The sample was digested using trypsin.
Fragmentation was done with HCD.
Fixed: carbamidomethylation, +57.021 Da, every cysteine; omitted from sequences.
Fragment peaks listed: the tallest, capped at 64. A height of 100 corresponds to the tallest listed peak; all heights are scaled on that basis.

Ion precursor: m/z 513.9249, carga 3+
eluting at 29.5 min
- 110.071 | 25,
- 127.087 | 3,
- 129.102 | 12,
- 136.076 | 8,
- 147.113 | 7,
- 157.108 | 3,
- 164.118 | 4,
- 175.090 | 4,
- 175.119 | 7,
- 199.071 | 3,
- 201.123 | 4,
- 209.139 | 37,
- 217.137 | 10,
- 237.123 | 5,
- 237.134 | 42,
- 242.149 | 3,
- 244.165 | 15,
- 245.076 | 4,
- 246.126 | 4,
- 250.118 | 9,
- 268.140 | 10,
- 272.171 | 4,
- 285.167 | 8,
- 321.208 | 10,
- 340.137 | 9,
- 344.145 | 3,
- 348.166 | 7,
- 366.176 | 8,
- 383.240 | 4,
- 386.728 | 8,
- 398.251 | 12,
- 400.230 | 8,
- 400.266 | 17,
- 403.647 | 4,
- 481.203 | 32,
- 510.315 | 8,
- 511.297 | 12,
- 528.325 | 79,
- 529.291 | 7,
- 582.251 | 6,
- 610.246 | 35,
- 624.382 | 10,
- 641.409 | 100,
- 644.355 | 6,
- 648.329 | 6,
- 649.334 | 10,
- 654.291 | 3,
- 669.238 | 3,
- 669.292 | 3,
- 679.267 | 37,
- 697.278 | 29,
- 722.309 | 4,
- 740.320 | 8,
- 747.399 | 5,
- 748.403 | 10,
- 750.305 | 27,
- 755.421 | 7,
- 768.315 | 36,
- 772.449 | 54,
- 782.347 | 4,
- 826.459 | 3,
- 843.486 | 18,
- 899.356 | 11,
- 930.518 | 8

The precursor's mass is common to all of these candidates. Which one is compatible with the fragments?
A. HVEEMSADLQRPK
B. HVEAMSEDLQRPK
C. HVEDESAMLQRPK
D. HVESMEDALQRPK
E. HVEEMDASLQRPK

Best fit: C

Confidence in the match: 99%
Peak identities: 110.071 (H immonium) | 129.102 (y_1-H2O) | 147.113 (y_1) | 209.139 (a_2) | 237.134 (b_2) | 242.149 (internal LQ) | 244.165 (y_2) | 245.076 (internal ED) | 285.167 (internal QR) | 321.208 (y_5^2) | 340.137 (b_6-H2O^2) | 344.145 (internal VED) | 348.166 (b_3-H2O) | 366.176 (b_3) | 383.240 (y_3-NH3) | 386.728 (y_6^2) | 398.251 (internal LQR) | 400.266 (y_3) | 481.203 (b_4) | 510.315 (y_4-H2O) | 511.297 (y_4-NH3) | 528.325 (y_4) | 529.291 (internal MLQR) | 582.251 (a_5) | 610.246 (b_5) | 624.382 (y_5-NH3) | 641.409 (y_5) | 679.267 (b_6-H2O) | 697.278 (b_6) | 740.320 (a_7) | 750.305 (b_7-H2O) | 755.421 (y_6-NH3) | 768.315 (b_7) | 772.449 (y_6) | 826.459 (y_7-NH3) | 843.486 (y_7) | 899.356 (b_8) | 930.518 (y_8)